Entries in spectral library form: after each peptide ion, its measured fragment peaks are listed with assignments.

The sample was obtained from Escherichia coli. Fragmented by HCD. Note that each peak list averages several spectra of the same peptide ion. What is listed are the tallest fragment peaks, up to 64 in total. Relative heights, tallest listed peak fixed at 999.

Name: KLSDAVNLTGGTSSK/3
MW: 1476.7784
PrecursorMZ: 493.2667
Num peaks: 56
102.055 39
110.072 43
115.021 55
120.081 70
125.107 58
129.102 297 y1-H2O
130.086 72 y1-NH3
134.993 57
136.076 109
147.113 90 y1
153.102 51
160.043 220
173.092 46
175.119 178
178.054 818
180.049 106
181.097 82
183.113 51
200.139 58
210.025 78
212.041 32
215.139 22
229.130 37
234.145 59 y2
262.057 376
264.053 323
266.088 98
274.103 57 internal SDA
290.146 129
294.029 400
296.025 999
303.412 87
303.453 99
321.178 64 y3
373.171 46 internal SDAV
444.247 51 b4
457.076 77
475.230 204
476.091 70
476.259 57
477.246 60
479.247 79 y5
515.283 223 b5
518.257 56 y6-H2O
536.267 484 y6
607.285 63
614.350 154 b6
619.303 66 y7-H2O
637.315 375 y7
696.401 89
711.366 85 b7-NH3
728.393 254 b7
750.397 72 y8
807.398 103
841.475 66 b8
864.437 46 y9
Confidence: 99%

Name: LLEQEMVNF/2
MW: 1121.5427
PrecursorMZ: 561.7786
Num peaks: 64
84.045 58 immonium E-H2O
84.081 24
86.097 424 immonium L/I
87.056 139 immonium N
101.071 46 immonium Q
102.055 35 immonium E
104.053 168 immonium M
110.072 57
120.081 999 immonium F
124.468 79
124.479 77
124.489 85
124.499 134
124.512 123
124.531 133
124.540 103
124.549 122
124.556 69
129.102 35
136.076 67
143.118 24
159.092 67
166.086 389 y1
171.113 42
175.119 33
185.092 42
199.180 181 a2
200.071 71
203.121 28 internal MV-CO
213.087 52
214.118 76 internal VN
221.092 98
221.128 36
227.175 113 b2
231.116 26 internal MV
234.123 56
235.107 44
240.098 113
243.134 55 internal LE
245.092 42
246.076 179
261.090 37 internal EM
263.102 218 y2-NH3
277.118 37
278.121 39
280.129 166 y2
284.124 30
301.783 140
316.165 33
356.217 40 b3
360.158 26 internal EMV
369.140 97 internal EQE-H2O
371.192 54 internal LEQ
372.122 30
386.189 49
387.150 70 internal EQE
389.148 66 internal QEM
484.277 37 b4
485.206 25
500.179 36
500.235 38 internal LEQE
613.319 131 b5
631.275 42
744.358 56 b6
Confidence: 99%

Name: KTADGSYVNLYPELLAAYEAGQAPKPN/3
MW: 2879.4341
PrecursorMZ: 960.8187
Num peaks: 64
101.072 124 immonium Q
104.053 81
110.071 83
120.081 358
129.102 465
130.086 109
136.076 629 immonium Y
147.113 147
169.097 81 internal AP
169.133 86
175.120 182
187.144 84
197.128 80
199.108 112 internal PE-CO
199.180 69
200.140 145
201.123 133
213.160 100
215.139 139 internal EL-CO
227.103 475 internal PE
228.134 192 y4 2+
230.113 999 y2
243.134 81 internal EL
284.124 84
286.140 93
288.134 71
297.192 149 internal APK
327.203 333 internal VNL
340.188 401 internal PEL
341.186 93 y3-NH3
355.197 70
358.209 83 y3
412.292 76
453.271 101 internal PELL
455.262 596 y4
497.236 85
524.309 86 internal PELLA
526.300 251 y5
643.344 467
705.328 71
711.380 250 y7
723.331 70 b7
765.385 102 y8-NH3
769.335 95
774.379 235
782.414 209 y8
822.401 106 b8
873.453 99
911.457 137 y9
920.455 73
936.446 131 b9
1031.514 93 b10-H2O
1032.514 98 b10-H2O isotope
1049.528 247 b10
1074.522 195 y10
1133.538 94
1145.558 160 y11
1212.589 456 b11
1216.597 147 y12
1274.745 174
1275.751 206
1332.656 206
1333.652 421
1480.714 118
Confidence: 99%

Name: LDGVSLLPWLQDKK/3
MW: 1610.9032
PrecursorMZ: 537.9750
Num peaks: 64
120.081 320
125.071 36
129.102 351 y1-H2O
130.065 46
130.087 77 y1-NH3
136.076 129
143.118 55
147.113 133 y1
155.118 30
157.097 66 internal GV
157.134 87
159.092 79 immonium W
171.113 54
173.129 231
175.119 157
183.113 222
185.165 62
187.108 44 y3-NH3 2+
199.181 74 internal LL-CO
201.124 539 a2
226.119 153
227.175 50 internal LL
229.118 256 b2
242.150 37 internal LQ
245.132 30
256.144 95 internal PW-CO
272.124 69 internal DGV
275.208 163 y2
282.181 37
284.140 196 internal PW
286.140 150 b3
294.181 39
296.197 36 internal SLL-H2O
299.062 83
311.208 50
314.208 43 internal SLL
329.219 32
339.203 264
341.146 107
355.161 84
357.214 114 internal GVSL
359.156 48 internal DGVS
372.187 36 internal QDK
390.236 53 y3
409.209 42
426.235 50
444.245 30 a5
454.230 128 b5-H2O
457.759 217 y7 2+
468.245 56
472.240 55 b5
500.283 40 y4-H2O
501.269 52 y4-NH3
518.294 99 y4
525.282 71 internal PWLQ
567.313 36 b6-H2O
631.379 207 y5
640.310 203 internal PWLQD
768.404 113 internal PWLQDK
817.458 145 y6
896.500 42 y7-H2O
914.510 999 y7
1027.595 142 y8
1227.711 73 y10
Confidence: 99%